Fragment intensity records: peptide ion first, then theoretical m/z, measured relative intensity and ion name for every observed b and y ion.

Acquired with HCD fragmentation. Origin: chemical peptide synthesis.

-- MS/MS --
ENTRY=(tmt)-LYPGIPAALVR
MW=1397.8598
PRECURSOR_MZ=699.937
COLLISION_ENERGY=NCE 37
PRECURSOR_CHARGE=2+
Mass	RelativeIntensity	Annotation
175.12	36	y1
274.19	3	y2
343.25	89	b1
370.24	4	y7^2+
447.28	1	y9^2+
458.31	2	y4
506.32	62	b2
529.35	1	y5
603.37	1	b3
626.40	26	y6
660.39	19	b4
739.48	2	y7
773.48	45	b5
796.50	8	y8
893.56	100	y9
941.57	5	b7
1012.60	11	b8
1056.62	47	y10
1125.69	6	b9
1224.76	5	b10

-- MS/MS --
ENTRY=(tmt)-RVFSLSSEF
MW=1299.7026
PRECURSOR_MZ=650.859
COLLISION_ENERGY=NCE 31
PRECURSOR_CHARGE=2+
Mass	RelativeIntensity	Annotation
166.09	18	y1
295.13	3	y2
360.22	6	b4^2+
382.16	2	y3
386.27	4	b1
416.77	7	b5^2+
460.28	20	b6^2+
469.19	2	y4
485.34	2	b2
503.80	24	b7^2+
568.32	100	b8^2+
632.41	4	b3
719.44	5	b4
832.52	8	b5
919.56	10	b6
1006.59	9	b7
1135.63	11	b8

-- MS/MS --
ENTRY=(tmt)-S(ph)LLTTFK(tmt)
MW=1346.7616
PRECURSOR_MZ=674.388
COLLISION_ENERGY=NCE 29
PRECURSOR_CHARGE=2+
Mass	RelativeIntensity	Annotation
376.28	49	y1
397.17	76	b1
510.25	9	b2
523.34	42	y2
623.34	55	b3
624.39	83	y3
725.44	100	y4
825.43	3	b5
838.52	55	y5
951.61	61	y6

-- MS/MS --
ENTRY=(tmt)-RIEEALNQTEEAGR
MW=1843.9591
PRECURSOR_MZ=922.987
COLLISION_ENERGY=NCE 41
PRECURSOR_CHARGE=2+
Mass	RelativeIntensity	Annotation
175.12	83	y1
232.14	20	y2
303.18	100	y3
386.27	56	b1
432.22	54	y4
499.36	7	b2
528.31	39	b7^2+
561.26	15	y5
592.34	42	b8^2+
628.40	32	b3
642.86	16	b9^2+
662.31	14	y6
707.38	25	b10^2+
757.44	30	b4
771.90	21	b11^2+
790.37	11	y7
807.42	6	b12^2+
828.48	19	b5
904.41	11	y8
941.56	15	b6
1017.50	9	y9
1055.60	26	b7
1088.53	24	y10
1183.66	5	b8
1217.58	15	y11
1346.62	9	y12
1413.75	5	b10
1459.70	11	y13
1542.80	3	b11
1670.85	4	b13

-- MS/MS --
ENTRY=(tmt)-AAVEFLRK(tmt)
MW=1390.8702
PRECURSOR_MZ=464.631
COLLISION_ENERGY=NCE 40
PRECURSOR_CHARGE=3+
Mass	RelativeIntensity	Annotation
266.69	3	y2^2+
301.21	31	b1
323.23	4	y3^2+
372.24	76	b2
376.28	61	y1
396.77	27	y4^2+
461.29	2	y5^2+
471.31	67	b3
508.81	5	b7^2+
510.82	4	y6^2+
532.38	2	y2
546.34	12	y7^2+
600.36	100	b4
645.46	1	y3
747.42	30	b5
792.53	3	y4
860.51	8	b6
921.57	5	y5
1020.64	2	y6
1091.68	2	y7

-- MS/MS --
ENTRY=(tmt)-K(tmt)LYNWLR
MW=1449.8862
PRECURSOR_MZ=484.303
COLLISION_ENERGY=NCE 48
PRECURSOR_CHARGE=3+
Mass	RelativeIntensity	Annotation
175.12	100	y1
288.20	12	y2
294.22	33	b1^2+
350.76	36	b2^2+
432.29	42	b3^2+
474.28	9	y3
489.31	49	b4^2+
587.43	8	b1
588.33	8	y4
700.51	3	b2
751.39	6	y5
863.58	1	b3
864.47	8	y6
977.62	5	b4

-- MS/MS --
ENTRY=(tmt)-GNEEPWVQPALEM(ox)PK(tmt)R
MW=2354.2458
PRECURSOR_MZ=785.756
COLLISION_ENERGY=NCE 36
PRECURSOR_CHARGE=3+
Mass	RelativeIntensity	Annotation
175.12	12	y1
287.19	6	b1
315.22	8	y3^2+
388.74	6	y4^2+
401.23	7	b2
530.28	28	b3
593.84	5	y8^2+
629.43	7	y3
657.87	2	y9^2+
659.32	100	b4
707.41	2	y10^2+
756.37	14	b5
776.47	3	y4
848.97	4	y12^2+
905.51	2	y5
942.45	48	b6
1018.59	1	y6
1041.52	27	b7
1089.63	1	y7
1091.07	2	b15^2+
1169.58	21	b8
1186.68	12	y8
1314.74	3	y9
1337.67	2	b10
1450.75	1	b11
1579.80	2	b12

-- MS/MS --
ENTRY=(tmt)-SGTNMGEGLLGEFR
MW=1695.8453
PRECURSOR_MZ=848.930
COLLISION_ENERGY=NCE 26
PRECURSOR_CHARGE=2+
Mass	RelativeIntensity	Annotation
175.12	30	y1
317.20	20	b1
322.19	100	y2
374.22	7	b2
451.23	2	y3
475.27	9	b3
508.25	15	y4
589.31	17	b4
621.34	8	y5
720.35	18	b5
777.38	8	b6
791.44	49	y7
906.42	49	b7
977.51	17	y9
1076.52	26	b9
1108.55	11	y10
1189.61	25	b10
1222.59	8	y11
1246.63	7	b11
1323.64	6	y12
1375.67	57	b12
1380.66	16	y13
1522.74	13	b13

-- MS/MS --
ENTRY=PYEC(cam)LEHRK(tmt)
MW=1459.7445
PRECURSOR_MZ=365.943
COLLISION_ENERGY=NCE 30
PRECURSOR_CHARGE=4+
Mass	RelativeIntensity	Annotation
223.82	8	y3^3+
261.12	28	b2
266.69	13	y2^2+
335.22	100	y3^2+
357.87	2	y6^3+
376.28	33	y1
390.17	23	b3
399.74	82	y4^2+
456.28	47	y5^2+
536.30	68	y6^2+
550.20	19	b4
600.82	51	y7^2+

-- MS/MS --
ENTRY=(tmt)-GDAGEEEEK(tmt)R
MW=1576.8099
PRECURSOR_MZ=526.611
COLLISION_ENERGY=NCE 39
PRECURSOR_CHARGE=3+
Mass	RelativeIntensity	Annotation
175.12	100	y1
266.69	39	y2^2+
287.19	5	b1
331.21	12	y3^2+
395.73	19	y4^2+
402.22	36	b2
460.26	23	y5^2+
473.26	18	b3
530.28	27	b4
553.29	5	y7^2+
588.81	46	y8^2+
659.32	36	b5
702.36	25	b9^2+
788.36	22	b6
917.40	9	b7
1046.45	13	b8